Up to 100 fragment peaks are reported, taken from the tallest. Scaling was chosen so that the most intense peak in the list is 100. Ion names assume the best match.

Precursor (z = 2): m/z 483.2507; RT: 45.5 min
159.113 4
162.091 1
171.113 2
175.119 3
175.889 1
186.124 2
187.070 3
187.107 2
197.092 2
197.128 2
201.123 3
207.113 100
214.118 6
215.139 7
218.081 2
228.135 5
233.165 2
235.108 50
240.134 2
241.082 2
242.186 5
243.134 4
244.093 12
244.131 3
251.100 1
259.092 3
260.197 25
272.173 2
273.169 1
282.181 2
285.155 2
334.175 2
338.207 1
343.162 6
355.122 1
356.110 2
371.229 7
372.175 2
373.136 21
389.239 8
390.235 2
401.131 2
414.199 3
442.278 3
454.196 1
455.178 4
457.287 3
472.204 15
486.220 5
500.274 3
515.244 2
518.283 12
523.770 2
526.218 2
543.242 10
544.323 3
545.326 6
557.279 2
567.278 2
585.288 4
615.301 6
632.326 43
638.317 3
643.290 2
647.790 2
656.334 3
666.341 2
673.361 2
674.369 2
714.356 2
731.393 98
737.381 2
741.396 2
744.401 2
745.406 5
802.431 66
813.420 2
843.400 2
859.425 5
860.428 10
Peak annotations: {"260.197": "y2", "389.239": "y3", "518.283": "y4", "632.326": "y5", "731.393": "y6", "802.431": "y7", "235.108": "b2", "334.175": "b3", "242.186": "y2-18", "371.229": "y3-18", "500.274": "y4-18", "615.301": "y5-17", "207.113": "a2", "171.113": "int AV", "186.124": "int VN-28", "214.118": "int VN", "241.082": "int EE-18", "244.093": "int NE", "259.092": "int EE", "285.155": "int AVN", "343.162": "int VNE", "355.122": "int NEE-18", "372.175": "int EEI", "373.136": "int NEE", "414.199": "int AVNE", "472.204": "int VNEE", "486.220": "int NEEI"}
Rank 1: YAVNEEIK
Certainty: confident, 99%
Share of listed intensity explained: 78% | Bonds covered: 6 of 7 | Source protein: Ribonucleoside-diphosphate reductase subunit beta (nrdB, O67475) | Protein's organism: Aquifex aeolicus | Observed mass: 964.487 Da | Residues the ladder does not order: I7-K8
Likely also present: IEGVSVDAESGKPR/3 at m/z 481.92, with y1 175.119, b2 243.134, y2 272.173, y4 457.287, y5 544.323, y6 673.361, y7 744.401, y8 859.425

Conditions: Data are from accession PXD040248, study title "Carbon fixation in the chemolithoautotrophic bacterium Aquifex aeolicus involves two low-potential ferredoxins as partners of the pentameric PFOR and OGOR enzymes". Origin (species): Aquifex aeolicus. The sample: strain: VF5; material: cells; medium: SME mineral medium with thiosulfate under H2/CO2; time: late exponential phase; extract: total protein extract (5% SDS), S-Trap digestion. The digest was prepared with trypsin. Acquisition details: instrument Q Exactive, fragmentation HCD.